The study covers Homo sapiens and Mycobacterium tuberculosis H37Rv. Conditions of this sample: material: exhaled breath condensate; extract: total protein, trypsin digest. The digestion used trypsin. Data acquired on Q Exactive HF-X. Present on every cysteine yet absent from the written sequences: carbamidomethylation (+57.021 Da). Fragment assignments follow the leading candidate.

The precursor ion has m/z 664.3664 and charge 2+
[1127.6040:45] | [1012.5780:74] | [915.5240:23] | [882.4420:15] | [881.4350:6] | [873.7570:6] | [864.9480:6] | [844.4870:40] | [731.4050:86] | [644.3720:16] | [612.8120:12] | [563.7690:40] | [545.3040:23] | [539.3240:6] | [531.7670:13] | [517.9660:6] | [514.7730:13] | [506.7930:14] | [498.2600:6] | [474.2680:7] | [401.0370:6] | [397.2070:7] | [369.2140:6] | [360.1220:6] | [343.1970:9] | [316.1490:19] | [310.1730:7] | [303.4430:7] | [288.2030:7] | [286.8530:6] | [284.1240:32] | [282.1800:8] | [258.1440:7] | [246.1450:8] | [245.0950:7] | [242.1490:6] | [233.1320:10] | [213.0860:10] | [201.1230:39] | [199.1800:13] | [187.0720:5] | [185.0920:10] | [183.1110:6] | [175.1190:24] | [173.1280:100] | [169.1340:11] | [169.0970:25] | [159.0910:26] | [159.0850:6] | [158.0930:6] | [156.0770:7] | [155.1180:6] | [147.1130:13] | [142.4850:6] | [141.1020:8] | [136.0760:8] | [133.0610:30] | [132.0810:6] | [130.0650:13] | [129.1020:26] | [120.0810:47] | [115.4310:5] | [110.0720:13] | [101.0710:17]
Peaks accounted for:
mz,ion
175.1190,y1
474.2680,y4
545.3040,y5
644.3720,y6
731.4050,y7
844.4870,y8
915.5240,y9
1012.5780,y10
506.7930,y10^2
1127.6040,y11
201.1230,b2
316.1490,b3
158.0930,y1-NH3
183.1110,b2-H2O
173.1280,a2
141.1020,PA-CO internal
169.0970,PA internal
185.0920,DP-CO internal
213.0860,DP internal
242.1490,VAA internal
258.1440,SVA internal
282.1800,PAI internal
284.1240,DPA internal
369.2140,PAIS internal
397.2070,DPAI internal
Candidate: TVDPAISVAALDR (near certain, 99%)
Calculated mass: 1326.7143 Da
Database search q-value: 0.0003
Protein match: Phenylalanine--tRNA ligase beta subunit (pheT, P9WFU1)
Residues: 373-385
Neutral mass: 1326.718 Da
Order taken from the database: T1-V2, A10-D12